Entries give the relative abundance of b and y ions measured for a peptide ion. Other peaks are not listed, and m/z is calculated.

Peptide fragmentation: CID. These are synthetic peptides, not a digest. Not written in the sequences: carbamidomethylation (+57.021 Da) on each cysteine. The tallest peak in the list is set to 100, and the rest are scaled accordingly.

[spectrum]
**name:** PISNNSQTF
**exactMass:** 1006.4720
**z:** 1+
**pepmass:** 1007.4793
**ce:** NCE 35
# m/z	Abund [%]	annotation
298.1761	11	b(3)
395.1925	16	y(3)
412.2191	30	b(4)
482.2245	6	y(4)
526.2620	57	b(5)
596.2675	71	y(5)
613.2940	44	b(6)
710.3104	18	y(6)
741.3526	91	b(7)
797.3424	84	y(7)
842.4003	100	b(8)
910.4265	10	y(8)

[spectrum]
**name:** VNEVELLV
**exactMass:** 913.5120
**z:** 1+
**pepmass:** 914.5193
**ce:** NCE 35
# m/z	Abund [%]	annotation
343.1612	3	b(3)
442.2296	1	b(4)
473.2970	2	y(4)
571.2722	6	b(5)
684.3563	31	b(6)
797.4404	100	b(7)
815.4509	4	y(7)

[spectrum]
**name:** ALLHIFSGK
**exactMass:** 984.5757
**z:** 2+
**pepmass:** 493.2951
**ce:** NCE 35
# m/z	Abund [%]	annotation
185.1284	16	b(2)
204.1343	3	y(2)
291.1663	9	y(3)
298.2125	4	b(3)
344.6925	39	y(6)++
401.2345	100	y(7)++
420.2423	2	b(8)++
435.2714	16	b(4)
438.2347	26	y(4)
457.7766	20	y(8)++
548.3555	15	b(5)
551.3188	43	y(5)
688.3777	69	y(6)
695.4239	9	b(6)
782.4559	4	b(7)
801.4617	42	y(7)
839.4774	5	b(8)

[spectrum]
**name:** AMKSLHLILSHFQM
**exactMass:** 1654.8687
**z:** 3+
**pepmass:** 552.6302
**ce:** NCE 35
# m/z	Abund [%]	annotation
166.0936	4	b(3)++
203.0849	6	b(2)
278.1169	4	y(2)
334.6811	23	b(6)++
381.6838	2	y(6)++
391.2231	29	b(7)++
425.1853	8	y(3)
438.2258	4	y(7)++
447.7651	21	b(8)++
494.7679	8	y(8)++
504.3072	21	b(9)++
531.2960	10	b(5)
562.2442	4	y(4)
563.2973	4	y(9)++
616.3526	27	b(11)++
649.2762	21	y(5)
663.3553	15	y(11)++
668.3549	31	b(6)
689.8868	67	b(12)++
727.4028	67	y(12)++
753.9161	100	b(13)++
762.3604	46	y(6)
781.4389	6	b(7)
792.9231	6	y(13)++
875.4444	31	y(7)
894.5229	2	b(8)
988.5284	8	y(8)

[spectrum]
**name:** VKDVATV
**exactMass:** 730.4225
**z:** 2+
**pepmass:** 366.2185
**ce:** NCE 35
# m/z	Abund [%]	annotation
118.0863	27	y(1)
219.1339	39	y(2)
228.1707	16	b(2)
290.1711	20	y(3)
307.6790	41	b(6)++
316.6843	18	y(6)++
343.1976	24	b(3)
442.2660	33	b(4)
504.2664	14	y(5)
513.3031	41	b(5)
614.3508	100	b(6)
632.3614	24	y(6)

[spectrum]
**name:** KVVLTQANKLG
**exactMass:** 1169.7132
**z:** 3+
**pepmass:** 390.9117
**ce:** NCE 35
# m/z	Abund [%]	annotation
189.1234	2	y(2)
216.1343	1	y(4)++
228.1707	2	b(2)
251.6528	13	y(5)++
271.1891	12	b(5)++
315.6821	35	y(6)++
317.2183	4	y(3)
327.2391	11	b(3)
335.2183	21	b(6)++
366.2060	13	y(7)++
370.7369	66	b(7)++
422.7480	8	y(8)++
427.7584	2	b(8)++
431.2613	36	y(4)
440.3231	27	b(4)
472.2822	4	y(9)++
491.8058	25	b(9)++
502.2984	100	y(5)
521.8164	2	y(10)++
541.3708	27	b(5)
548.3478	48	b(10)++
630.3569	10	y(6)
669.4294	11	b(6)

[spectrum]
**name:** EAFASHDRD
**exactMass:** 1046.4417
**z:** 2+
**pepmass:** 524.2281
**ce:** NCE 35
# m/z	Abund [%]	annotation
201.0870	5	b(2)
271.6195	1	y(4)++
290.1459	14	y(2)
315.1355	9	y(5)++
348.1554	7	b(3)
350.6541	11	y(6)++
405.1729	15	y(3)
419.1925	4	b(4)
424.1883	63	y(7)++
457.7094	23	b(8)++
459.7068	30	y(8)++
506.2245	100	b(5)
542.2318	30	y(4)
629.2638	46	y(5)
643.2834	7	b(6)
700.3009	32	y(6)
758.3104	5	b(7)
847.3693	13	y(7)
918.4064	2	y(8)

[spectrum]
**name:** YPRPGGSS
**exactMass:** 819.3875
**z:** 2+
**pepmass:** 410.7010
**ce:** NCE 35
# m/z	Abund [%]	annotation
193.0819	5	y(2)
250.1034	1	y(3)
261.1234	17	b(2)
307.1248	1	y(4)
314.6637	4	b(6)++
329.1694	100	y(7)++
358.1797	68	b(7)++
404.1776	55	y(5)
417.2245	15	b(3)
514.2772	2	b(4)
560.2787	58	y(6)
571.2987	6	b(5)
628.3202	19	b(6)
657.3315	72	y(7)
715.3522	30	b(7)

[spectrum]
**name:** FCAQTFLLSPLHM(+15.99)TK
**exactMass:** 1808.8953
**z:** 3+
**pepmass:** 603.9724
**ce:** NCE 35
# m/z	Abund [%]	annotation
308.1064	11	b(2)
371.6995	5	y(6)++
379.1435	2	b(3)
395.1959	1	y(3)
415.2155	5	y(7)++
471.7575	2	y(8)++
528.2995	2	y(9)++
532.2548	2	y(4)
652.3575	6	y(11)++
708.3607	3	b(12)++
716.3868	6	y(12)++
742.3916	18	y(6)
751.9054	100	y(13)++
755.3181	4	b(6)
829.4236	9	y(7)
832.4022	20	b(14)++
868.4022	5	b(7)
942.5077	3	y(8)
981.4863	1	b(8)